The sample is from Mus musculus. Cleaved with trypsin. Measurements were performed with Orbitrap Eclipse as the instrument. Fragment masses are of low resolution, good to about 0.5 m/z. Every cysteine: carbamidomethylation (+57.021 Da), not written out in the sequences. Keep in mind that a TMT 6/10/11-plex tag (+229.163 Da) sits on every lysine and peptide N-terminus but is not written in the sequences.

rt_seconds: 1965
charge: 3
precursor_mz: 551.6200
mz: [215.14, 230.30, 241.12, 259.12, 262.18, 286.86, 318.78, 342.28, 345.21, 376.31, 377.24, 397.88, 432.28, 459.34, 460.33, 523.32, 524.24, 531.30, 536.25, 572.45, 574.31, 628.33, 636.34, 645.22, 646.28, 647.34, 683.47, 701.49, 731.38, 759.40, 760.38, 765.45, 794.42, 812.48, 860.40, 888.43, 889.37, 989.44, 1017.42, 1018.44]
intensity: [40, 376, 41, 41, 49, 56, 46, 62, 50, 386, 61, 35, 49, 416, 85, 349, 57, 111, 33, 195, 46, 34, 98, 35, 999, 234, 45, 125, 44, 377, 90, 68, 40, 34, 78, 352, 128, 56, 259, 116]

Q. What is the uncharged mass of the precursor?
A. The calculation (m/z − 1.00728) × 3 returns 1651.838 Da.

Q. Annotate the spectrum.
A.
262.18	y2++
318.78	y3++
345.21	b1
376.31	y1
377.24	y1 isotope
523.32	y2
524.24	y2 isotope
531.30	b3
628.33	b4-H2O
636.34	y3
646.28	b4
647.34	b4 isotope
759.40	b5
760.38	b5 isotope
765.45	y4
888.43	b6
889.37	b6 isotope
1017.42	b7
1018.44	b7 isotope

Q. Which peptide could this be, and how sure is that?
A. DGEDLEELM(ox)K - confident, 99%

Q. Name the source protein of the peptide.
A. Plastin-1 (Pls1, Q3V0K9), residues 256 to 265.

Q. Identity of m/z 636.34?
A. m/z 636.34 is y3: the last 3 residues (LMK), charge 1+.